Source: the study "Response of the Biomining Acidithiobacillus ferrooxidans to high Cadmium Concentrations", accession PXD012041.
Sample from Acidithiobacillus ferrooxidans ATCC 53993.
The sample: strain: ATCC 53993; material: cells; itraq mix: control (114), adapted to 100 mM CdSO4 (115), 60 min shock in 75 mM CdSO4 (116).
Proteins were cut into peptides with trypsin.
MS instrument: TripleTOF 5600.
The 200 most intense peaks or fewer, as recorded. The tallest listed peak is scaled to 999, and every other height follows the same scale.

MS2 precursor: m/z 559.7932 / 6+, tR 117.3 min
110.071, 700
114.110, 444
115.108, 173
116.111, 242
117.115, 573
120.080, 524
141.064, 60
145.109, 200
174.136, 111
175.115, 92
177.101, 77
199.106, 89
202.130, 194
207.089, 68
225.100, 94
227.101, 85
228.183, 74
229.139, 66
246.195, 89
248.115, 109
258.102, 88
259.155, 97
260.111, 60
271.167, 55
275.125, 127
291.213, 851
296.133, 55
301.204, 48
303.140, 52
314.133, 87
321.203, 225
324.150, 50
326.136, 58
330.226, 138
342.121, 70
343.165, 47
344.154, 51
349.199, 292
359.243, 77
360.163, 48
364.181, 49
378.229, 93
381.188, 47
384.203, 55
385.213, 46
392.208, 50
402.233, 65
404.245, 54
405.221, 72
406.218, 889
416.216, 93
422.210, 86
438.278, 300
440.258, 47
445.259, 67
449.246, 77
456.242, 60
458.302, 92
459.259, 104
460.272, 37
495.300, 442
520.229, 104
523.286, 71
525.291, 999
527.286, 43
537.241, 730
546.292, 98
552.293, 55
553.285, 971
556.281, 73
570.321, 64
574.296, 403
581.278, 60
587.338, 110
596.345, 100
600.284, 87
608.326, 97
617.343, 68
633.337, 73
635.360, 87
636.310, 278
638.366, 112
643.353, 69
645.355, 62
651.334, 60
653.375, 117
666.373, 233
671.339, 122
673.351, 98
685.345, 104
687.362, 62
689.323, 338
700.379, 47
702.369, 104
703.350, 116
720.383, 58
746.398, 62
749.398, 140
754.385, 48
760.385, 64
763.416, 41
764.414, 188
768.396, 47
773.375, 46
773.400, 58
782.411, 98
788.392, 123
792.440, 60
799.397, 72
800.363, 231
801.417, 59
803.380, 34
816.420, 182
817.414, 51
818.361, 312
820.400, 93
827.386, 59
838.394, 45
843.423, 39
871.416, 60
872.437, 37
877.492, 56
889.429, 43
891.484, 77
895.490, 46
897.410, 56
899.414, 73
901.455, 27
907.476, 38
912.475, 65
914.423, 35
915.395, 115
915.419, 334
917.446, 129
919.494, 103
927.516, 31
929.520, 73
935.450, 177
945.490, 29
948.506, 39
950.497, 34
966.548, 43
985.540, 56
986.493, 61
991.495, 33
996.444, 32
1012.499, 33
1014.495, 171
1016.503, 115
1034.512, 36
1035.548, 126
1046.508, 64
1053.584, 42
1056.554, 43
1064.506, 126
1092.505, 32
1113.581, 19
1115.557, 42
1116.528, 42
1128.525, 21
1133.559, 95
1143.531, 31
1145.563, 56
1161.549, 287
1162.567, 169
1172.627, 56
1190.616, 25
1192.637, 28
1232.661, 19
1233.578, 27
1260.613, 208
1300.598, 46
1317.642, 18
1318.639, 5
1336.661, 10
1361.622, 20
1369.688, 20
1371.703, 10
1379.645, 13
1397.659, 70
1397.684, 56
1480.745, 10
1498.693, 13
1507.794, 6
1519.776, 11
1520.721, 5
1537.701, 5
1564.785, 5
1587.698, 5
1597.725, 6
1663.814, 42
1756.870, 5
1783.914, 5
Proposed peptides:
* (itraq4)-GFGFITPEDGK(itraq4)EDVFVHHSAIEGTGFK(itraq4) 99%
Precursor error: +1.8 ppm
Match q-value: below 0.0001
Species: Acidithiobacillus ferrooxidans
Measured neutral mass: 3352.716 Da
Residues the ladder does not order: T6-D9, G10-H17
Peak identities: 291.213 -> y1, 438.278 -> y2, 495.300 -> y3, 596.345 -> y4, 653.375 -> y5, 782.411 -> y6, 895.490 -> y7, 966.548 -> y8, 1053.584 -> y9, 527.286 -> y9²⁺, 1190.616 -> y10, 749.398 -> y18³⁺, 202.130 -> b1, 349.199 -> b2, 406.218 -> b3, 553.285 -> b4, 666.373 -> b5, 820.400 -> b20³⁺, 635.360 -> y5-H2O, 764.414 -> y6-H2O, 877.492 -> y7-H2O, 948.506 -> y8-H2O, 1035.548 -> y9-H2O, 1172.627 -> y10-H2O, 1663.814 -> b13-H2O, 174.136 -> a1, 321.203 -> a2, 378.229 -> a3, 525.291 -> a4, 296.133 -> int(HSA), 384.203 -> int(FVH), 459.259 -> int(FITP), 574.296 -> int(EDGK(itraq4)), 110.071 -> imm H, 120.080 -> imm F, 145.109 -> whole tag, 114.110 -> reporter ion, 115.108 -> reporter ion, 116.111 -> reporter ion, 117.115 -> reporter ion